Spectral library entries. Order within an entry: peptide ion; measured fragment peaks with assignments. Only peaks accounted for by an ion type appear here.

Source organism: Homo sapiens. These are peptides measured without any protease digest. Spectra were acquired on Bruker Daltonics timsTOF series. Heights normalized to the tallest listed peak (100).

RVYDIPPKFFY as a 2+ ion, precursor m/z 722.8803
<pre>
323.201 : 4 [internal-PPK]
329.143 : 4 [y2]
470.268 : 1 [internal-PPKF]
476.215 : 3 [y3]
534.263 : 16 [b4]
617.340 : 7 [internal-PPKFF]
632.345 : 3 [b10 2+]
647.346 : 42 [b5]
701.364 : 5 [y5]
744.401 : 6 [b6]
798.411 : 12 [y6]
911.498 : 1 [y7]
969.550 : 12 [b8]
1088.627 : 3 [a9]
1098.594 : 8 [b9-H2O]
1116.618 : 19 [b9]
1444.754 : 100 [p]
</pre>
Confidence: 99%

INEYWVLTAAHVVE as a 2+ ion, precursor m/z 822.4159
<pre>
357.170 : 23 [b3]
407.152 : 10 [internal-NEY]
479.196 : 6 [internal-EYW]
483.251 : 16 [y4]
492.241 : 12 [a4]
520.236 : 38 [b4]
554.289 : 16 [y5]
593.233 : 10 [internal-NEYW]
625.327 : 41 [y6]
678.322 : 12 [a5]
689.292 : 10 [b5-NH3]
706.316 : 35 [b5]
726.375 : 74 [y7]
788.361 : 13 [b6-NH3]
805.383 : 54 [b6]
813.413 : 12 [p-H2O 2+]
839.456 : 92 [y8]
938.526 : 100 [y9]
1019.529 : 8 [b8]
1124.607 : 77 [y10]
1287.676 : 14 [y11]
1397.709 : 34 [b12]
1416.708 : 14 [y12]
1496.792 : 19 [b13]
1643.830 : 54 [p]
</pre>
Confidence: 99%